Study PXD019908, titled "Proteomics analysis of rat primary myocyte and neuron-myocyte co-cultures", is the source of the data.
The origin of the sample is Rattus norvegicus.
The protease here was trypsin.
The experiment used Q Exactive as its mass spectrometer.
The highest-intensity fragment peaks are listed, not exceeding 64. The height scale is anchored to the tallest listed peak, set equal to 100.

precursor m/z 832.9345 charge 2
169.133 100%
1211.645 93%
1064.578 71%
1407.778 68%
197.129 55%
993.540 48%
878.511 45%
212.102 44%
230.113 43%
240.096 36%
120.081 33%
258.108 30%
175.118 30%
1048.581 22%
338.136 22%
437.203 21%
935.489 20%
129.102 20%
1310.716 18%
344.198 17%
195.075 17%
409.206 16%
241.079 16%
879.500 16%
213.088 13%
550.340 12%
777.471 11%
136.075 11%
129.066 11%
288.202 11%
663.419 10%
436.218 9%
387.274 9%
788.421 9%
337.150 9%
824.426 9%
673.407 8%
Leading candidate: QEPVFADTNLYVLR
Confidence in the match: 99%
Other contenders: none in contention
Calculated mass: 1663.8570 Da
Error: -1.5 ppm
Matched intensity: 81%
Backbone bonds with an ion: 12 of 13
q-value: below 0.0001
Source protein: [histone H3]-lysine(4) N-trimethyltransferase (Smyd1, A6IA68)
Species: Rattus norvegicus
Residues the ladder does not order: Q1-E2
Annotated peaks:
175.118: y(1)
288.202: y(2)
387.274: y(3)
550.340: y(4)
663.419: y(5)
777.471: y(6)
878.511: y(7)
993.540: y(8)
1064.578: y(9)
1211.645: y(10)
1310.716: y(11)
1407.778: y(12)
258.108: b(2)
240.096: b(2)-18
241.079: b(2)-17
337.150: b(3)-18
338.136: b(3)-17
436.218: b(4)-18
437.203: b(4)-17
230.113: a(2)
824.426: p-17^2
169.133: int PV-28
197.129: int PV
344.198: int PVF
120.081: Imm-F
136.075: Imm-Y